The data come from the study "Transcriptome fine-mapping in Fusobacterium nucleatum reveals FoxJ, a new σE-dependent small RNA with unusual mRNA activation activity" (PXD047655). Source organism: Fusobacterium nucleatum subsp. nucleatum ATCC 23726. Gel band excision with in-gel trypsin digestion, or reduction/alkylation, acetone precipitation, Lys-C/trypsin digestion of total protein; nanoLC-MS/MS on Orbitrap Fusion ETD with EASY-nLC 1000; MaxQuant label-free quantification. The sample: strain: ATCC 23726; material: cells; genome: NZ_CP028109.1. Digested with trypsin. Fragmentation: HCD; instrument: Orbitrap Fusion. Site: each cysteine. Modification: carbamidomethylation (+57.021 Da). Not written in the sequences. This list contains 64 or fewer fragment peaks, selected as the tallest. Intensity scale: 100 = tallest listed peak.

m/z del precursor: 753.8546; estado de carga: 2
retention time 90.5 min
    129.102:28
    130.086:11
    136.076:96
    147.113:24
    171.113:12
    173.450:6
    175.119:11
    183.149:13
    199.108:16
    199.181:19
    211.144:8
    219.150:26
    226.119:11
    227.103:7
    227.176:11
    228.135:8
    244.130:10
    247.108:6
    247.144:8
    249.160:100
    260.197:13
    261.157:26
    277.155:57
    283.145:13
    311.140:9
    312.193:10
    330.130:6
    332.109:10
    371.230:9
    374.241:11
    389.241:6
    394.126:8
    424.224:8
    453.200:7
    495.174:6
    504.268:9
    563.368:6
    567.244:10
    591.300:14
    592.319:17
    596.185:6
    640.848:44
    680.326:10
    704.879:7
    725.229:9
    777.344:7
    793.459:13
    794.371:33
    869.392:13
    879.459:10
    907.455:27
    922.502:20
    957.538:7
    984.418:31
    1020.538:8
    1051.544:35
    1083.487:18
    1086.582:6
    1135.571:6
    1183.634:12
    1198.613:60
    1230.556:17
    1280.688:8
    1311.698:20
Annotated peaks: 147.113 y1+ +K, 260.197 y2+ +I, 389.241 y3+ +E, 504.268 y4+ +D, 591.300 y5+ +S, 869.392 y7+ +DY, 984.418 y8+ +D, 1083.487 y9+ +V, 1230.556 y10+ +F, 277.155 b2+ +LY, 424.224 b3+ +F, 129.102 y1-H2O+, 130.086 y1-NH3+, 371.230 y3-H2O+, 249.160 a2+, 330.130 internal-VDD, 332.109 internal-SDE, 394.126 internal-DDY, 495.174 internal-YSDE, 136.076 imm Y
Peptide call: LYFVDDYSDEIK
How sure: high, 99%
Mods: none | Chemical formula: C70H99N13O24 | Calculated monoisotopic mass: 1505.6926 Da | Intensity explained: 44% | Cleavages seen: 9 of 11 | Precursor neutral mass: 1505.695 Da | Residues the ladder does not order: L1-Y2, D6-Y7
Looks chimeric with: LLPPEENLNILNK (2+), giving 227.176 b2+, 261.157 y2+, 374.241 y3+, 957.538 y8+, 1020.538 b9+, 1086.582 y9+, 1183.634 y10+, 1280.688 y11+